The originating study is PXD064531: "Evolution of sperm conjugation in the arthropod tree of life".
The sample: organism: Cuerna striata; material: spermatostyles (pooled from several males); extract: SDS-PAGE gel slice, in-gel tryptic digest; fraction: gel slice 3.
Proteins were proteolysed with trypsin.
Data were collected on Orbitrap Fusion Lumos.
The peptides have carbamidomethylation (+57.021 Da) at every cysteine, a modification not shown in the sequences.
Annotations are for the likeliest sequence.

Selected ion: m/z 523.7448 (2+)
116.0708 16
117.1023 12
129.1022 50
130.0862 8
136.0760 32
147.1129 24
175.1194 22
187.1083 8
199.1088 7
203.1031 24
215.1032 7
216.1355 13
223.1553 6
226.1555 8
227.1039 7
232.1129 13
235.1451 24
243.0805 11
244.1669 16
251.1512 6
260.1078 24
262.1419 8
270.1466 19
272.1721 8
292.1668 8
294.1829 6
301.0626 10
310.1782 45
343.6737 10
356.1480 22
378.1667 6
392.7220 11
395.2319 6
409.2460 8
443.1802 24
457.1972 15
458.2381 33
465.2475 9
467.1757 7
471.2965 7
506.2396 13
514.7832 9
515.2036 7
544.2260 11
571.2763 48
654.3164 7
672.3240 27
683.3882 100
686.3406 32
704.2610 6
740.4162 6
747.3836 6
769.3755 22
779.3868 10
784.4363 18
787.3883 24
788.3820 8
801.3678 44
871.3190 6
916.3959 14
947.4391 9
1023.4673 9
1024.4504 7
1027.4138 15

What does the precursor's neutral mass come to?
Take the m/z, subtract 1.00728, multiply what remains by 2, and you get 1045.475 Da.

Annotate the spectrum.
116.0708 y1 +P
244.1669 y2 +K
686.3406 y6
343.6737 y6++
787.3883 y7 +T
260.1078 b2 +VC
226.1555 y2-H2O
571.2763 y5-H2O
769.3755 y7-H2O
232.1129 a2

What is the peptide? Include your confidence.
{"VCTPEESKP": "confident"}